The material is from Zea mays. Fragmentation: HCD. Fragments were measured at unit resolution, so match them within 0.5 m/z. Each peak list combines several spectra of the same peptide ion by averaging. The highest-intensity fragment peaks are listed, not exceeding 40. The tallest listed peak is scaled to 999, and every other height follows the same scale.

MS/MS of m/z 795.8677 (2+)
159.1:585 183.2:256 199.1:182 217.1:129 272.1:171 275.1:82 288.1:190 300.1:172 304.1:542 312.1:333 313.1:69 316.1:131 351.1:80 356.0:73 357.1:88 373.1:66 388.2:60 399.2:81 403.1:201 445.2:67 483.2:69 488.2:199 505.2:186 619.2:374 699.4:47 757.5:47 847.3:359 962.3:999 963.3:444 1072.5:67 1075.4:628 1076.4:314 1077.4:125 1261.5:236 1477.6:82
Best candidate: ISEWIDLDAEDER, 99%
PTMs: none; Formula: C68H103N17O27; Calculated monoisotopic mass: 1589.7209 Da; Explained intensity: 69%; Bond coverage: 7 of 12
Annotation: 304.1 is y(2), 619.2 is y(5), 847.3 is y(7), 962.3 is y(8), 1075.4 is y(9), 1261.5 is y(10), 1477.6 is y(12), 183.2 is b(2)-H2O, 312.1 is b(3)-H2O, 488.2 is a(4), 159.1 is immonium W, 963.3 is y(8) isotope, 1076.4 is y(9) isotope